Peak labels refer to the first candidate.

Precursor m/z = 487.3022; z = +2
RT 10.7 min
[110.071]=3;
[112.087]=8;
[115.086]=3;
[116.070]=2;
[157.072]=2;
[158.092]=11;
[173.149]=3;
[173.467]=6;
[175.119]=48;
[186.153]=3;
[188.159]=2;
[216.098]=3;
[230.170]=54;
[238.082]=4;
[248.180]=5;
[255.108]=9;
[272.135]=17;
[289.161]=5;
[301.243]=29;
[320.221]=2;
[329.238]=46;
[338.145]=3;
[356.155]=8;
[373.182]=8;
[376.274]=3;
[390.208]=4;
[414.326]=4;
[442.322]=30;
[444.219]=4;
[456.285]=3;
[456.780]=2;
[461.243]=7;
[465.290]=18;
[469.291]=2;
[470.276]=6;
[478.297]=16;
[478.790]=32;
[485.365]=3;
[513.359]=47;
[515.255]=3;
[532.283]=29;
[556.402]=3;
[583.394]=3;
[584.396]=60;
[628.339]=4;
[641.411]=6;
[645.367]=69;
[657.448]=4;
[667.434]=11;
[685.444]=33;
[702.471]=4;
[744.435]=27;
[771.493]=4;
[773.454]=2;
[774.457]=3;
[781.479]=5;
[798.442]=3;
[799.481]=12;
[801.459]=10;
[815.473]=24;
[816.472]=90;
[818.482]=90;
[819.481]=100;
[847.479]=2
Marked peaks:
- 175.119: y_1+
- 289.161: y_2+
- 390.208: y_3+
- 461.243: y_4+
- 532.283: y_5+
- 645.367: y_6+
- 329.238: b_1+
- 442.322: b_2+
- 513.359: b_3+
- 584.396: b_4+
- 685.444: b_5+
- 799.481: b_6+
- 158.092: y_1-NH3+
- 272.135: y_2-NH3+
- 373.182: y_3-NH3+
- 444.219: y_4-NH3+
- 515.255: y_5-NH3+
- 628.339: y_6-NH3+
- 667.434: b_5-H2O+
- 781.479: b_6-H2O+
- 301.243: a_1+
- 414.326: a_2+
- 485.365: a_3+
- 556.402: a_4+
- 657.448: a_5+
- 771.493: a_6+
- 478.297: precursor-H2O++
- 478.790: precursor-NH3++
- 216.098: int TN
- 112.087: imm. R-NH3
- 230.170: intact tag
Candidates:
1. [TMT6plex]-VIAATNR, probability 0.75
2. [TMT6plex]-VLAATNR, probability 0.25
The sequence fits with Ile and with Leu.
Observed mass: 972.590 Da

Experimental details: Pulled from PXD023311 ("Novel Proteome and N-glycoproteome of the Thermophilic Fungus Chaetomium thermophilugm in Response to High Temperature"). Sample species: Thermochaetoides thermophila. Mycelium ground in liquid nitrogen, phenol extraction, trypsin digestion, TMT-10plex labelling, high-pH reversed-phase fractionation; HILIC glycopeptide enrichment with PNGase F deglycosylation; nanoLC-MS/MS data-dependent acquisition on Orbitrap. Sample details: strain: CGMCC 3.17990; material: mycelium; medium: CCM medium; time: 3 days growth; temperature: 30, 50 and 55 °C mixed in one TMT set; fraction: 5. Peptides were produced with trypsin as the protease. How were the spectra acquired? On Q Exactive Plus, using HCD.